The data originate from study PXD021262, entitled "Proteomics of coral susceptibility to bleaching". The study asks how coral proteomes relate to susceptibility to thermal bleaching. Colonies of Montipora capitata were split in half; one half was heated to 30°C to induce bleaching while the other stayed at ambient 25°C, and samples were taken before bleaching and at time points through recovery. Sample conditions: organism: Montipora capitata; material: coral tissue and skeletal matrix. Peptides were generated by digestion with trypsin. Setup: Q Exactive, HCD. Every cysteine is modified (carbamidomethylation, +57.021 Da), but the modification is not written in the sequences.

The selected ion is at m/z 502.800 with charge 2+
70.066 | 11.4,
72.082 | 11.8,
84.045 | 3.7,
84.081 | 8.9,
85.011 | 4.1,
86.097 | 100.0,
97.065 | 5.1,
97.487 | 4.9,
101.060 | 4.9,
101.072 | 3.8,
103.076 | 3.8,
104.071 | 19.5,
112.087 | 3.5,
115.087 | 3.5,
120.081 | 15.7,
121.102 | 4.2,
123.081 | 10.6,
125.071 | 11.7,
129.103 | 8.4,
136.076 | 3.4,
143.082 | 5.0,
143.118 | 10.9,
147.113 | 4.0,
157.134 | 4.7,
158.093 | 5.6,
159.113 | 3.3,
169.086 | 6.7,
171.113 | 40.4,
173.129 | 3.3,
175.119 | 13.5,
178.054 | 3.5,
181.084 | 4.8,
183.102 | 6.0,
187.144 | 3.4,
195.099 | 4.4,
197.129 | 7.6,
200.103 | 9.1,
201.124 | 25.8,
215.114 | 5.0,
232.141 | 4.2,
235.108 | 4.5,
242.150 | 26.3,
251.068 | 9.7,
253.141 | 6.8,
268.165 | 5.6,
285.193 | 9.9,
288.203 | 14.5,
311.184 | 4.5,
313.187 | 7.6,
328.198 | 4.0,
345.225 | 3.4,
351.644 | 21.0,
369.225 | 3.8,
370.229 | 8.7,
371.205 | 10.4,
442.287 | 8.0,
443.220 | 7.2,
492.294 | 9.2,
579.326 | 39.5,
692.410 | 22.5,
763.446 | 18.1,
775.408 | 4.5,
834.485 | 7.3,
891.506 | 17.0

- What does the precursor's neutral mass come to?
  Neutral mass = 2 × (m/z − 1.00728) = 1003.585 Da.

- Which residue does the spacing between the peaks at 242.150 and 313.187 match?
  The residue mass of alanine (A) is 71.037, which matches the gap of 71.037.

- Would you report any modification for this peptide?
  The answer is no.

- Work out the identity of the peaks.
  175.119 -> y1 +R; 232.141 -> y2 +G; 345.225 -> y3 +L; 492.294 -> y4 +F; 579.326 -> y5 +S; 692.410 -> y6 +L; 763.446 -> y7 +A; 834.485 -> y8 +A; 891.506 -> y9 +G; 171.113 -> b2 +LG; 242.150 -> b3 +A; 313.187 -> b4 +A; 158.093 -> y1-NH3; 215.114 -> y2-NH3; 328.198 -> y3-NH3; 143.118 -> a2; 285.193 -> a4; 115.087 -> int AA-CO; 143.082 -> int AA; 173.129 -> int LS-CO; 200.103 -> int GAA; 201.124 -> int LS; 235.108 -> int SF; 86.097 -> immonium L/I; 112.087 -> immonium R-NH3; 120.081 -> immonium F

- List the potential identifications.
  LGAALSFLGR
Confidence: high, 99%

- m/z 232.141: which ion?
  The identity of the m/z 232.141 peak is y2: the last 2 residues (GR), charge 1+.

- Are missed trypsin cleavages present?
  Missed cleavages: none.

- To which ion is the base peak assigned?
  m/z 86.097 represents immonium L/I, namely the immonium ion of leucine or isoleucine.

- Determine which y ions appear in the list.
  y1, y2, y3, y4, y5, y6, y7, y8 and y9.